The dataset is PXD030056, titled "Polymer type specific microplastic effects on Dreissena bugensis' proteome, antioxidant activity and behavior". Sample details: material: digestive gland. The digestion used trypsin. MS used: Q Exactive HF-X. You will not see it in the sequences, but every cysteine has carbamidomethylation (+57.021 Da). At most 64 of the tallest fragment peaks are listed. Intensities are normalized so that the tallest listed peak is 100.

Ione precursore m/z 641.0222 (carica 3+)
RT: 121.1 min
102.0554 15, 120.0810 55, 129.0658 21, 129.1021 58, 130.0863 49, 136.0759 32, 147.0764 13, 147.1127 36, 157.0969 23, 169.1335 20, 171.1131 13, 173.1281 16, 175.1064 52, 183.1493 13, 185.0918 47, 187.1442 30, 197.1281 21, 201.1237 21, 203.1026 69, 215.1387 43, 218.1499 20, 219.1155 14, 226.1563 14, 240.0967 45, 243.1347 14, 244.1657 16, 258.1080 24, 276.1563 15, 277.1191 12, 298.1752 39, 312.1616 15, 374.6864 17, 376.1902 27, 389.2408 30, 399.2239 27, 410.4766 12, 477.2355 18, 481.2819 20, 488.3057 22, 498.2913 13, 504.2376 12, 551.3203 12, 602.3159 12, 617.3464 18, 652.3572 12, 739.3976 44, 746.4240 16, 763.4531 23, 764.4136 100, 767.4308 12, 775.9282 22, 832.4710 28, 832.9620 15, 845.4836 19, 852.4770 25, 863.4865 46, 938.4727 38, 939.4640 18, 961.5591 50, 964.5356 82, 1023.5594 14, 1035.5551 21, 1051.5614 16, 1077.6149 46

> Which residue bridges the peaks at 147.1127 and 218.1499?
With a residue mass of 71.0371, alanine (A) matches the gap of 71.0372.

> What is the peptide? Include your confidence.
EQLSDRLNILSTFSVAK [high, 90%]

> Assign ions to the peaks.
a1 = 102.0554; imm F = 120.0810; y1-18 = 129.1021; y1-17 = 130.0863; y1 = 147.1127; y2-17 = 201.1237; y2 = 218.1499; b2-18 = 240.0967; b2 = 258.1080; y5 = 551.3203; y7 = 739.3976; y14^2+ = 775.9282; y15^2+ = 832.4710; y8 = 852.4770; b8-18 = 938.4727